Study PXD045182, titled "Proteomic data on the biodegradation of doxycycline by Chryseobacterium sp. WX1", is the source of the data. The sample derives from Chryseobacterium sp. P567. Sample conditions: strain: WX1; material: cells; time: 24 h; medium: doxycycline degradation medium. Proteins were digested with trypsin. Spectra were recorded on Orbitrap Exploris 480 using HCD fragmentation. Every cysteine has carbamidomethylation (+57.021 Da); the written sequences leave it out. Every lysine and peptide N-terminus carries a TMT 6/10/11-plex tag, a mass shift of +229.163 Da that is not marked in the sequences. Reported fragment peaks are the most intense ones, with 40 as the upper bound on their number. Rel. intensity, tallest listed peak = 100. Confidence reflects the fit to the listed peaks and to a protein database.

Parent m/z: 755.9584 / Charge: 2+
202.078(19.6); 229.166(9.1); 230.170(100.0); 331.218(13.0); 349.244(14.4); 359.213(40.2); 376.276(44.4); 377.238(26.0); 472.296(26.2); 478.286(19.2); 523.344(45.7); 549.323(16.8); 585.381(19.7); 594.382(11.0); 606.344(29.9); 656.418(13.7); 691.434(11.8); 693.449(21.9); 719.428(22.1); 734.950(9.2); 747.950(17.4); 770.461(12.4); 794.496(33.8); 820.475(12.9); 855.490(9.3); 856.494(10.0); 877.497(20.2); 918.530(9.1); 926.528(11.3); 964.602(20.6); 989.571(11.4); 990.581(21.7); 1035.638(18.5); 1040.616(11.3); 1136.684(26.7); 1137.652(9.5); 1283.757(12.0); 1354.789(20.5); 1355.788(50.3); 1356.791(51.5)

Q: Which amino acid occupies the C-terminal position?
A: It is lysine (K).

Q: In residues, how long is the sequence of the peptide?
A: Number of residues: 9.

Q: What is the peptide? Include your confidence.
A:
1. EILANFAFK | confident, 99%

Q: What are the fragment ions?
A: 230.17 = whole tag; 331.22 = a1; 359.21 = b1; 376.28 = y1; 472.30 = b2; 523.34 = y2; 585.38 = b3; 594.38 = y3; 656.42 = b4; 770.46 = b5; 855.49 = y5; 856.49 = y5+i; 926.53 = y6

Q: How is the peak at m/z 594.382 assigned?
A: m/z 594.382: y3, the last 3 residues (AFK), charge 1+.